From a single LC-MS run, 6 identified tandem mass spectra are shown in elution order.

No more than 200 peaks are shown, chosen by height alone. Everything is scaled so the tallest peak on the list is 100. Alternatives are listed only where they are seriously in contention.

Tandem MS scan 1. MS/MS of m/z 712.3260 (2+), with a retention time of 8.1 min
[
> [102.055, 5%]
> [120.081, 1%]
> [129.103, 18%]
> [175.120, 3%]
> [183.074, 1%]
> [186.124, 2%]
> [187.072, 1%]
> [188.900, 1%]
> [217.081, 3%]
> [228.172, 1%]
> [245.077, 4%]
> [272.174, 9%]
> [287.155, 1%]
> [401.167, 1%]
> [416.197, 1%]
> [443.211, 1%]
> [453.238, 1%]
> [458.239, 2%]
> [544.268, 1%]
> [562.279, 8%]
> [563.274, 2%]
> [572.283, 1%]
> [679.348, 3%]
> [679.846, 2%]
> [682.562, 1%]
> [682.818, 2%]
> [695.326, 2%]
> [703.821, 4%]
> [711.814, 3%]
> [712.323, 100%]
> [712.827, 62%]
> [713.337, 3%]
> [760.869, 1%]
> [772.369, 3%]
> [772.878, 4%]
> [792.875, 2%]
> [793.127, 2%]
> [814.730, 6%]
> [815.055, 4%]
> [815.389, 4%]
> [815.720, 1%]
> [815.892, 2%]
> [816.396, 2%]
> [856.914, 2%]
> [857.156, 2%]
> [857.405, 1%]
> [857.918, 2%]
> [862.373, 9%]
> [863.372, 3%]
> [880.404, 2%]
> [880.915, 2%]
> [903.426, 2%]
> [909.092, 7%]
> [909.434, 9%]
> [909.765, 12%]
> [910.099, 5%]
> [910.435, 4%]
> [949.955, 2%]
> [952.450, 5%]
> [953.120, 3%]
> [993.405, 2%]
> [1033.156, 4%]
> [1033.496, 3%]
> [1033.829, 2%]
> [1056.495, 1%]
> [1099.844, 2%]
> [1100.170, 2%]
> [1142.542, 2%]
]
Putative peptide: FREEGQDMGQAR, 90%
Assignments:
* 712.323 = precursor++
* 712.827 = precursor++ isotope
* 862.373 = b7
* 562.279 = y5
* 102.055 = imm. E
* 703.821 = precursor-NH3++
* 863.372 = b7 isotope
* 175.120 = y1
* 993.405 = b8
* 120.081 = imm. F
* 287.155 = b2-NH3
* 416.197 = b3-NH3

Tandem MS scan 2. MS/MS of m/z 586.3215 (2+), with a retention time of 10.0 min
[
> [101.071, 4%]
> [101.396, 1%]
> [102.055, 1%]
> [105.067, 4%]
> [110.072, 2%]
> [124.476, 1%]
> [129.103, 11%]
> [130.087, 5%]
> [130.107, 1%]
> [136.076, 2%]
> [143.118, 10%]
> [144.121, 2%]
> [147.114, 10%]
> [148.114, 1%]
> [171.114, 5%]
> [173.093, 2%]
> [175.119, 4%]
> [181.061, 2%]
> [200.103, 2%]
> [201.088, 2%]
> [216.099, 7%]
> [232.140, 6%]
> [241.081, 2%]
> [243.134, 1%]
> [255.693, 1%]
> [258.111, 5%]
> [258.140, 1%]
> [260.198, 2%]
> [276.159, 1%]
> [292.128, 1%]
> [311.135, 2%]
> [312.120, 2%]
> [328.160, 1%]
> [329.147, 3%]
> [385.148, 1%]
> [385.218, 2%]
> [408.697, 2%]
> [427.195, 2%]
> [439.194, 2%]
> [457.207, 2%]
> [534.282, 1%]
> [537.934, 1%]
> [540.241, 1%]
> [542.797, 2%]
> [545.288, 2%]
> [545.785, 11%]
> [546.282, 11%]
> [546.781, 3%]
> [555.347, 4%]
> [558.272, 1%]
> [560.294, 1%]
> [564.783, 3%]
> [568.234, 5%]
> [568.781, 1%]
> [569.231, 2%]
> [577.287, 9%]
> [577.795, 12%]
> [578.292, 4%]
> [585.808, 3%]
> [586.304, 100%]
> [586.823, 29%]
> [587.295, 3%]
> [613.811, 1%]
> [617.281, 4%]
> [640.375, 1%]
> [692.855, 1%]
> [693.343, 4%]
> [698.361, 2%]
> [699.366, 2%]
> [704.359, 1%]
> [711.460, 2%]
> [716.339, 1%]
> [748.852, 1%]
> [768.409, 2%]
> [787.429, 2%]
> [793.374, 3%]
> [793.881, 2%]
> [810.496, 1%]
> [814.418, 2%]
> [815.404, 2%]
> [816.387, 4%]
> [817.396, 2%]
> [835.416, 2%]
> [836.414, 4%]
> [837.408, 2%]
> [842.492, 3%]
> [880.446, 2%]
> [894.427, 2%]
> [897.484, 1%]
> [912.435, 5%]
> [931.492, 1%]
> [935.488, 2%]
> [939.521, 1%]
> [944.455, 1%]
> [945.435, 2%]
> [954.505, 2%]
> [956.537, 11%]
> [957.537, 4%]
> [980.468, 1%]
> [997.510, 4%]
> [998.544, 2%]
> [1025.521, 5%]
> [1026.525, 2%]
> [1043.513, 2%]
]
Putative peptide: SQNMRPPTLK, 99%
Assignments:
* 577.795 = precursor-NH3++
* 956.537 = y8
* 129.103 = y1-H2O
* 147.114 = y1
* 216.099 = b2
* 1025.521 = b9
* 912.435 = b8
* 130.087 = y1-NH3
* 555.347 = y5
* 617.281 = b5
* 957.537 = y8 isotope
* 578.292 = precursor-NH3++ isotope
* 101.071 = imm. Q
* 793.374 = b7-H2O
* 842.492 = y7
* 1026.525 = b9 isotope
* 711.460 = y6
* 894.427 = b8-H2O
* 260.198 = y2
* 542.797 = y9++
* 939.521 = y8-NH3
* 534.282 = y9-NH3++
* 130.107 = y1-H2O isotope

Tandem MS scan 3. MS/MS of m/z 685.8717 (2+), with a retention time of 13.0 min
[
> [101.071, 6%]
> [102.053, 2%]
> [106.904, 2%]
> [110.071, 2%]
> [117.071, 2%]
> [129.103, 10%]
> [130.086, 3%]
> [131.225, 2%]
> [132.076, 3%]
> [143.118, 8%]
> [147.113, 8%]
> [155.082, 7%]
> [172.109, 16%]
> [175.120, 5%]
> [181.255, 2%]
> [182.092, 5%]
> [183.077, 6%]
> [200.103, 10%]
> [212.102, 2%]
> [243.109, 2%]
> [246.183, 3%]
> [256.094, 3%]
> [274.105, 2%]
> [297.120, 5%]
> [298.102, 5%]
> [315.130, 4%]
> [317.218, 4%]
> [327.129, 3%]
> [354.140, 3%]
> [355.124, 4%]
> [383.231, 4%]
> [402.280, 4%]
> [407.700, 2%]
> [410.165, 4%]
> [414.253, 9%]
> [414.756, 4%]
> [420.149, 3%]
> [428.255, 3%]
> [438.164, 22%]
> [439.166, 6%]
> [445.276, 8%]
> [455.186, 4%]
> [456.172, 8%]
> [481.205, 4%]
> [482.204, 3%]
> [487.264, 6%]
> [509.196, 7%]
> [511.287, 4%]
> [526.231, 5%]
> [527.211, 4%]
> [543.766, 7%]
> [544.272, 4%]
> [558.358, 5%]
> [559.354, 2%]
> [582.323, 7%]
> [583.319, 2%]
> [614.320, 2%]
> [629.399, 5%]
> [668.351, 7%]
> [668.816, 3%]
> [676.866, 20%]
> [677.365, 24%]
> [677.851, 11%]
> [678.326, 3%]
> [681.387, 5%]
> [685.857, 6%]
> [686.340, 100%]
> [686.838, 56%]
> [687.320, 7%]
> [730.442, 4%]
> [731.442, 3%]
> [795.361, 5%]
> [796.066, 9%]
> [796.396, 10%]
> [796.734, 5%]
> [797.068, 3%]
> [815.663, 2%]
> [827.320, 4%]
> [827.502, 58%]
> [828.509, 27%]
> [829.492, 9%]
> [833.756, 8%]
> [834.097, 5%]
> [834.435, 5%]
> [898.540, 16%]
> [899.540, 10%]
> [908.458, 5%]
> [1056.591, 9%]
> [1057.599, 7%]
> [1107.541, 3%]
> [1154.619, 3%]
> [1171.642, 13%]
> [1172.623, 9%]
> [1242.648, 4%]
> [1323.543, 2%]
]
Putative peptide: QADGTAPTAIQAVK, 99%
Assignments:
* 827.502 = y8
* 828.509 = y8 isotope
* 677.365 = precursor-NH3++
* 676.866 = precursor-H2O++
* 898.540 = y9
* 172.109 = a2
* 1171.642 = y12
* 129.103 = y1-H2O
* 899.540 = y9 isotope
* 200.103 = b2
* 1056.591 = y11
* 414.253 = y8++
* 445.276 = y4
* 456.172 = b5-NH3
* 147.113 = y1
* 1057.599 = y11 isotope
* 582.323 = internal PTAIQA
* 101.071 = a1
* 183.077 = b2-NH3
* 795.361 = b9-H2O
* 297.120 = b3-H2O
* 558.358 = y5
* 629.399 = y6
* 526.231 = b6-H2O
* 298.102 = b3-NH3
* 908.458 = b10-H2O
* 182.092 = b2-H2O
* 414.756 = y8++ isotope
* 511.287 = internal PTAIQ
* 527.211 = b6-NH3
* 317.218 = y3
* 355.124 = b4-NH3
* 1242.648 = y13
* 455.186 = b5-H2O
* 315.130 = b3
* 730.442 = y7
* 383.231 = internal PTAI
* 354.140 = b4-H2O
* 1107.541 = b12-H2O
* 246.183 = y2
* 130.086 = y1-NH3
* 256.094 = internal DGT-H2O
* 1154.619 = y12-NH3
* 731.442 = y7 isotope
* 428.255 = y4-NH3
* 274.105 = internal DGT

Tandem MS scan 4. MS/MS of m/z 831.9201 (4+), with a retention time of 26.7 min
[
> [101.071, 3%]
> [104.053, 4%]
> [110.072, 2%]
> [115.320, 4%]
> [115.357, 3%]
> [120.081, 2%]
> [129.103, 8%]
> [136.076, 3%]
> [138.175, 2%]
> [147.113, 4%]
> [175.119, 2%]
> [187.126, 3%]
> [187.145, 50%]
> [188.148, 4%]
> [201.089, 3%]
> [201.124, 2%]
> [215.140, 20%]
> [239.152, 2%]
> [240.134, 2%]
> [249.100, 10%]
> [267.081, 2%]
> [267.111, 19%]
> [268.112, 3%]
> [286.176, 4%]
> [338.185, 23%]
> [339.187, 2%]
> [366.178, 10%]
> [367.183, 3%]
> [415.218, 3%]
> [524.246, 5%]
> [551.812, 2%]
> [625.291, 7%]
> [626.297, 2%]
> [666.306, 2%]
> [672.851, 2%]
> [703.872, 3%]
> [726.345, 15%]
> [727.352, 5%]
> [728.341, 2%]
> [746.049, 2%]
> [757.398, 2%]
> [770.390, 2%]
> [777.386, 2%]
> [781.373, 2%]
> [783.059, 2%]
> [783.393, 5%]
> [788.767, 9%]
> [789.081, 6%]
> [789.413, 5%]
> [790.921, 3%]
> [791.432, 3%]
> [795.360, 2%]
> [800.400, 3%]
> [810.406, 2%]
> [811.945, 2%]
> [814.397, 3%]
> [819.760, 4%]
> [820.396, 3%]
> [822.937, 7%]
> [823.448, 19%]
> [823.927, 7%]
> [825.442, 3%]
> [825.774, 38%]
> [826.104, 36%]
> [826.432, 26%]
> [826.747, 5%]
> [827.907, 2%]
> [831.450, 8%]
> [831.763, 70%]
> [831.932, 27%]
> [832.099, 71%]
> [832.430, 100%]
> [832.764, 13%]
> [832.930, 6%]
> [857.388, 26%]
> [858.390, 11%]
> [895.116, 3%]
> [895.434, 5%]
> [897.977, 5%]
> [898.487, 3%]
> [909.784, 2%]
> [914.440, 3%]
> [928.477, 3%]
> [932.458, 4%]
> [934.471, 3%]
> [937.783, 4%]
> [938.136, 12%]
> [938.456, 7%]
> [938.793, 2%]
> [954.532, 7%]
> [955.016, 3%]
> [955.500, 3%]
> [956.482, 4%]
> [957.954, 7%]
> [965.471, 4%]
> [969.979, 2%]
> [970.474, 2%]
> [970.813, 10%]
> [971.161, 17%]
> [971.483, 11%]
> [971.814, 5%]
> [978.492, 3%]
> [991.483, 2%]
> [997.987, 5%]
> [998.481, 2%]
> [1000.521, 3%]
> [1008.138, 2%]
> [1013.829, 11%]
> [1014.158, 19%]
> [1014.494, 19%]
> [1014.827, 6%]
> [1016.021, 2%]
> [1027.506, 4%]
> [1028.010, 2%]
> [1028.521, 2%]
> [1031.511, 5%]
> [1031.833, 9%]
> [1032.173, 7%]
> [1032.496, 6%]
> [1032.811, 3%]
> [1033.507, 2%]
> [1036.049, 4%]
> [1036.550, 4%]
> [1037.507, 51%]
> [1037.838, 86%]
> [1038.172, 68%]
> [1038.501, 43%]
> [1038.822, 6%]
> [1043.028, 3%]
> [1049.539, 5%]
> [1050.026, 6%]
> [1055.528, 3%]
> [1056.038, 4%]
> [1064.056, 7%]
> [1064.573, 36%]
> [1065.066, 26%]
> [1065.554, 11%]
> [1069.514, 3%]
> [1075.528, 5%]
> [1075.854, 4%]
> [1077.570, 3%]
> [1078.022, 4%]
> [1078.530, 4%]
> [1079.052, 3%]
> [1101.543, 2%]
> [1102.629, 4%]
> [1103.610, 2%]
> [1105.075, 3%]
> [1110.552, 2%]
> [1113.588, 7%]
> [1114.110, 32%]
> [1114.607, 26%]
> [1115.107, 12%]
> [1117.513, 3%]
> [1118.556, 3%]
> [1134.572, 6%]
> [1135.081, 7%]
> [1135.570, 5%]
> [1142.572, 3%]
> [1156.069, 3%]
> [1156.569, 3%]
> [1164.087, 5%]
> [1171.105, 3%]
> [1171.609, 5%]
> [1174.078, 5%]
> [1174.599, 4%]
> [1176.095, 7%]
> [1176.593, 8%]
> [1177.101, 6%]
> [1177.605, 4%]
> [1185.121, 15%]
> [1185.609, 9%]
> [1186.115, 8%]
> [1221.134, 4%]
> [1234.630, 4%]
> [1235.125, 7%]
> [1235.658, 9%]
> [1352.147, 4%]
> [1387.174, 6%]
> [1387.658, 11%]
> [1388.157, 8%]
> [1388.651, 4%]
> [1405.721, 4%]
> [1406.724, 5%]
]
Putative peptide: TLAEVQSERPLYPVRDIEGNTVMTTADYR, 99%
Assignments:
* 1037.838 = y27+++ isotope
* 1038.172 = y27+++ 2nd isotope
* 1037.507 = y27+++
* 187.145 = a2
* 1038.501 = y27+++ 3rd isotope
* 857.388 = y7
* 338.185 = y2
* 215.140 = b2
* 1014.494 = y26+++ 2nd isotope
* 1014.158 = y26+++ isotope
* 1185.121 = b21++
* 726.345 = y6
* 858.390 = y7 isotope
* 1013.829 = y26+++
* 970.813 = y25+++
* 1176.593 = b21-H2O++ isotope
* 1135.081 = b20++ isotope
* 1235.125 = b22++ isotope
* 938.456 = y8-H2O
* 625.291 = y5
* 1176.095 = b21-H2O++
* 1134.572 = b20++
* 1177.101 = b21-H2O++ 2nd isotope
* 1014.827 = y26+++ 3rd isotope
* 727.352 = y6 isotope
* 524.246 = y4
* 937.783 = y24+++
* 286.176 = b3
* 188.148 = a2 isotope
* 1234.630 = b22++
* 1177.605 = b21-H2O++ 3rd isotope
* 104.053 = imm. M
* 415.218 = b4
* 101.071 = imm. Q
* 1077.570 = b19++
* 136.076 = imm. Y
* 934.471 = b25+++
* 895.116 = y23+++
* 1156.569 = y20++ isotope
* 1156.069 = y20++
* 339.187 = y2 isotope
* 175.119 = y1
* 626.297 = y5 isotope

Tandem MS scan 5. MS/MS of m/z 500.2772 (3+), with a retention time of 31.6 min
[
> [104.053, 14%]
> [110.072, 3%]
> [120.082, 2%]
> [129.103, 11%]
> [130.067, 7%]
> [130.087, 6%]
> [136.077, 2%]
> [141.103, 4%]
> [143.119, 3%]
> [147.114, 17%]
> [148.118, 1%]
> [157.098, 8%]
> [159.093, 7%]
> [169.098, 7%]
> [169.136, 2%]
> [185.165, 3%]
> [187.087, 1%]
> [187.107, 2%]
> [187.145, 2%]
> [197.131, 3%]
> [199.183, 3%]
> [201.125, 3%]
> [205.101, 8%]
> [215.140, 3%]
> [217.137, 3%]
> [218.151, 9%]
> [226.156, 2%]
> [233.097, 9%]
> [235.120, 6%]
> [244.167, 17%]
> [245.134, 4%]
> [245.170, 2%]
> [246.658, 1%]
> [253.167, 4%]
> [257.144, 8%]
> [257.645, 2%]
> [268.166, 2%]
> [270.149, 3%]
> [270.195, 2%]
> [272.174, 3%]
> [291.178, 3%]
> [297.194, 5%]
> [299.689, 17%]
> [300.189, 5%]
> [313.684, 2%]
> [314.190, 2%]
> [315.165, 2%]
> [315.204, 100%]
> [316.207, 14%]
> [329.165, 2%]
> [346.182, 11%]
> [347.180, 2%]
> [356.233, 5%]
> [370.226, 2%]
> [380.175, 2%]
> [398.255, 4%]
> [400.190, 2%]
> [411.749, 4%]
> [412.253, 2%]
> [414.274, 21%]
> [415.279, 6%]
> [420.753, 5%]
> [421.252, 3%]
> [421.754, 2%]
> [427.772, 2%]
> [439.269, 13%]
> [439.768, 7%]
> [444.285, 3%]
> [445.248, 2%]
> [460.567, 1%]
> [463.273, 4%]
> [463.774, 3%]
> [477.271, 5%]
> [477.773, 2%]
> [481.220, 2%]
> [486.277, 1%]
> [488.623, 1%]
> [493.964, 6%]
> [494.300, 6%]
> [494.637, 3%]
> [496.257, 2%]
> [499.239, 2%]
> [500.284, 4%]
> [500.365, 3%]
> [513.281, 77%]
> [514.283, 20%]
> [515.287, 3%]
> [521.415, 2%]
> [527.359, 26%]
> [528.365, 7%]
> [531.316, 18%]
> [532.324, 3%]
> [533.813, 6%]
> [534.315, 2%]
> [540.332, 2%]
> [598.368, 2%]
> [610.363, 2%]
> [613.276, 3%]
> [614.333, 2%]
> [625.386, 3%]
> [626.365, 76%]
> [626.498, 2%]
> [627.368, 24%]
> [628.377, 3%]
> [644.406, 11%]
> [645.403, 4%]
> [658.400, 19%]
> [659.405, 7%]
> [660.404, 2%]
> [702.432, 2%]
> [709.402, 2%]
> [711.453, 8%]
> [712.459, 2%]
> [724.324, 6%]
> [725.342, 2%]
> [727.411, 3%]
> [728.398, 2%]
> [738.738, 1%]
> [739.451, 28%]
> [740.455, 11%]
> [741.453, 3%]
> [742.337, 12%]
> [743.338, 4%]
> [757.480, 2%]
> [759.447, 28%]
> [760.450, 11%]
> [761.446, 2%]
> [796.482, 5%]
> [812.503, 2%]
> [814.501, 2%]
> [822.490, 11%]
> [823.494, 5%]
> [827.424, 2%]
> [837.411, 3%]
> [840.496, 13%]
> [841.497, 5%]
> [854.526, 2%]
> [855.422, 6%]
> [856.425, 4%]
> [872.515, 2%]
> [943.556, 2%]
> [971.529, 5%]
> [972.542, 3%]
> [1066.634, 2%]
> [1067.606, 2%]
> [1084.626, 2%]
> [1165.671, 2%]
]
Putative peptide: HPYTWGLLSSLPK, 99%
Assignments:
* 531.316 = y5
* 147.114 = y1
* 244.167 = y2
* 742.337 = b6
* 644.406 = y6
* 129.103 = y1-H2O
* 159.093 = imm. W
* 855.422 = b7
* 235.120 = b2
* 724.324 = b6-H2O
* 130.087 = y1-NH3
* 743.338 = b6 isotope
* 856.425 = b7 isotope
* 532.324 = y5 isotope
* 110.072 = imm. H
* 444.285 = y4
* 837.411 = b7-H2O
* 380.175 = b3-H2O
* 814.501 = y8
* 314.190 = y6-NH3++
* 226.156 = y2-H2O
* 245.170 = y2 isotope
* 136.077 = imm. Y
* 481.220 = b4-H2O
* 827.424 = a7
* 757.480 = y7
* 148.118 = y1 isotope
Probable second peptide in the scan: LRQDILTMLVPAK [z=3] - y2 218.151, b2 270.195, y3 315.204, b3 398.255, y4 414.274, b4 513.281, y5 527.359, b5 626.365, y6 658.400, b6 739.451, y7 759.447, b7 840.496, b9 1084.626

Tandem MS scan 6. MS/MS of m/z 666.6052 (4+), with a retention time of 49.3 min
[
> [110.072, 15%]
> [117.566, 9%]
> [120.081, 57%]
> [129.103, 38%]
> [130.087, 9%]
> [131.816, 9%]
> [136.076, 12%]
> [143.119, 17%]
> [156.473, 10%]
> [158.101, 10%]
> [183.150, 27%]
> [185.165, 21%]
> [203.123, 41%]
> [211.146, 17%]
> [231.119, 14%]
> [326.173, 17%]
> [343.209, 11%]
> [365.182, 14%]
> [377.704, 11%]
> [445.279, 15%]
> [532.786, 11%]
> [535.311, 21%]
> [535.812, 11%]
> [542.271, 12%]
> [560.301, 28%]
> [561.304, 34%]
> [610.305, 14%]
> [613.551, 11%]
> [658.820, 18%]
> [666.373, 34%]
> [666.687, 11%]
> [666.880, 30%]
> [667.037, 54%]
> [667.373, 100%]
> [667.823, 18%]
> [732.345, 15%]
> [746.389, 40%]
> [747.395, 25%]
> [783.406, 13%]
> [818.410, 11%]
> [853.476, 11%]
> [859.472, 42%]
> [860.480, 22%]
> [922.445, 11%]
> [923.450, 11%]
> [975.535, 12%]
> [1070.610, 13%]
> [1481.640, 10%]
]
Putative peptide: MVYGEDKVPVESFLPILWDAVQK, 90%
Assignments:
* 120.081 = imm. F
* 859.472 = y7
* 203.123 = a2
* 746.389 = y6
* 129.103 = y1-H2O
* 560.301 = y5
* 183.150 = internal LP-CO
* 747.395 = y6 isotope
* 860.480 = y7 isotope
* 535.311 = y9++
* 658.820 = b12-H2O++
* 326.173 = internal PVE
* 211.146 = internal LP
* 732.345 = b13-H2O++
* 445.279 = y4
* 365.182 = y6-NH3++
* 231.119 = b2
* 136.076 = imm. Y
* 922.445 = b8
* 535.812 = y9++ isotope
* 923.450 = b8 isotope
* 130.087 = y1-NH3

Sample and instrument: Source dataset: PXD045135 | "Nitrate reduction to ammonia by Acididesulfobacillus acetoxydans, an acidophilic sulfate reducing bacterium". Species of origin: Acididesulfobacillus acetoxydans. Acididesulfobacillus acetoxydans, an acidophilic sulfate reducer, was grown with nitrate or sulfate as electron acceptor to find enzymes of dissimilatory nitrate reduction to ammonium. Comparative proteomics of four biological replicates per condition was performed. Sample conditions: strain: DSM 29876; material: cells; medium: anoxic basal medium with glycerol and yeast extract; time: mid-exponential phase; treatment: nitrate as electron acceptor (20 mM nitrate). Proteins were cut into peptides with trypsin. MS2 spectra: HCD, acquired on Orbitrap Exploris 480.